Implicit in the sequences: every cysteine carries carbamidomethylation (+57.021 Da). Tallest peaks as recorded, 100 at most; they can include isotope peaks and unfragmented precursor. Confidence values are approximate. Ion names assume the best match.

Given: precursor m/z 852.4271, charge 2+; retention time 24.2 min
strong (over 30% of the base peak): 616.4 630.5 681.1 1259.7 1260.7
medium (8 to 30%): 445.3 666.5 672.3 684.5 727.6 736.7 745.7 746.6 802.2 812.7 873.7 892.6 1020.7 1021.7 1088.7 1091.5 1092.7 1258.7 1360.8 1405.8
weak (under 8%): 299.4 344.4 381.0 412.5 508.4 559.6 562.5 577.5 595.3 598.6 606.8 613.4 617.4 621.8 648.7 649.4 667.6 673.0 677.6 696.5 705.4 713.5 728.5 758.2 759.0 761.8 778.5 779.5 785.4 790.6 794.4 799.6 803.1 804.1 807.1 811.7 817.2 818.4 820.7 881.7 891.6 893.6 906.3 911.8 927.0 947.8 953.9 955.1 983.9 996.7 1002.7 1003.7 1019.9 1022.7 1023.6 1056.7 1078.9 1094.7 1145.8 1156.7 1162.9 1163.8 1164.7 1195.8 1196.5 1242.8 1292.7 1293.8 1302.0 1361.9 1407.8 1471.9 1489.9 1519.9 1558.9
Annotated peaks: 299.4 y(2) +NR(+10) | 412.5 y(3) +L | 559.6 y(4) +F | 616.4 y(5) +G | 892.6 y(7) +M(ox)E | 1020.7 y(8) +Q | 1091.5 y(9) +A | 1259.7 y(11) +PA | 630.5 y(11)(2+) | 1360.8 y(12) +T | 681.1 y(12)(2+) | 1489.9 y(13) +E | 802.2 y(14)(2+) +L | 344.4 b(3) +TLE | 445.3 b(4) +T | 613.4 b(6) +PA | 684.5 b(7) +A | 812.7 b(8) +Q | 1088.7 b(10) +M(ox)E | 1292.7 b(12) +GF | 1405.8 b(13) +L | 1519.9 b(14) +N | 727.6 y(6)-18 | 1242.8 y(11)-17 | 1471.9 y(13)-18 | 736.7 y(13)-18(2+) | 595.3 b(6)-18 | 666.5 b(7)-18 | 745.7 y(6) or y(13)(2+) | 617.4 y(5) 13C | 667.6 b(7)-18 13C | 893.6 y(7) 13C | 1021.7 y(8) 13C | 1092.7 y(9) 13C | 1260.7 y(11) 13C | 1361.9 y(12) 13C
Likeliest peptide: TLETPAAQM(ox)EGFLNR(+10) (99%)
Modified residues: oxidation on M9 and a heavy SILAC label on R15
Theoretical neutral mass: 1702.8224 Da
Error: +10.1 ppm
Share of listed intensity explained: 66%
Backbone bonds with an ion: 12 of 14
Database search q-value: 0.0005
Protein: Spectrin beta chain, non-erythrocytic 1 (Sptbn1, Q62261)
Location: 2191-2205
Measured neutral mass: 1702.840 Da
Stretches of unproven order: P5-A6, M9-E10

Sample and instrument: organism=Mus musculus. Sample details: material: embryonic stem cells; silac mix: empty vector IP (light) vs Tet1 FLAG IP (heavy). The proteins underwent trypsin digestion. The fragmentation method was CID, and the measurements were made on LTQ Orbitrap Velos. Fragments were measured at unit resolution, so match them within 0.5 m/z.